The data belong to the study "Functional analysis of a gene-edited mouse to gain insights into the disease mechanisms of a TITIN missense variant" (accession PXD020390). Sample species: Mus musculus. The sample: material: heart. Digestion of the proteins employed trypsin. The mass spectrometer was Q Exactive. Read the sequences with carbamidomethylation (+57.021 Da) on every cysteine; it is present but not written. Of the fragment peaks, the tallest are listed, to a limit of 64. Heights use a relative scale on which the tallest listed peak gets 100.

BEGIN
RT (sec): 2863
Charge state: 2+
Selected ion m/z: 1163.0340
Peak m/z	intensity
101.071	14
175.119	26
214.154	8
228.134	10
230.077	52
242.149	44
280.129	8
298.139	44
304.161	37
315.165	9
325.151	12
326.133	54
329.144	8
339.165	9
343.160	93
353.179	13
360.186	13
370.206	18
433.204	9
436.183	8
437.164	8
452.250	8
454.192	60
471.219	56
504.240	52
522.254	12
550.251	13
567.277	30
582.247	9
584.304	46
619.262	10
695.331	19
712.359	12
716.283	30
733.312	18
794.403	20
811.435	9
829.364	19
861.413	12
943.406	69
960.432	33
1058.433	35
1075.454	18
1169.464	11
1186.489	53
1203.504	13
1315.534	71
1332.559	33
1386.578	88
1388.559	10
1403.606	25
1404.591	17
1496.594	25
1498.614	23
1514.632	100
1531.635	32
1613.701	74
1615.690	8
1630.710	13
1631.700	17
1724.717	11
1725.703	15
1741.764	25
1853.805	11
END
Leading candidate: NDLQLQVQAEQDNLN(-17.03)DAEER [40%]; alternatively NDLQLQVQAEQDN(-17.03)LNDAEER [30%]; alternatively another sequence or form [30%]
The fragments leave the site open.
Precursor neutral mass: 2324.053 Da
Fragment assignments (best match):
imm(Q)	101.071
y1	175.119
internal LQ-CO	214.154
internal QV	228.134
b2	230.077
internal LQ	242.149
y2	304.161
a3	315.165
b3-H2O	325.151
b3-NH3	326.133
internal QAE	329.144
b3	343.160
internal QLQ	370.206
y3	433.204
b4-NH3	454.192
b4	471.219
y4	504.240
b5-NH3	567.277
b5	584.304
y5	619.262
b6-NH3	695.331
b6	712.359
y6	716.283
b7-NH3	794.403
b7	811.435
y7	829.364
y8	943.406
y9	1058.433
y10-NH3	1169.464
y10	1186.489
y11	1315.534
y12	1386.578
y13	1514.632
y14	1613.701
y15-NH3	1724.717
y15	1741.764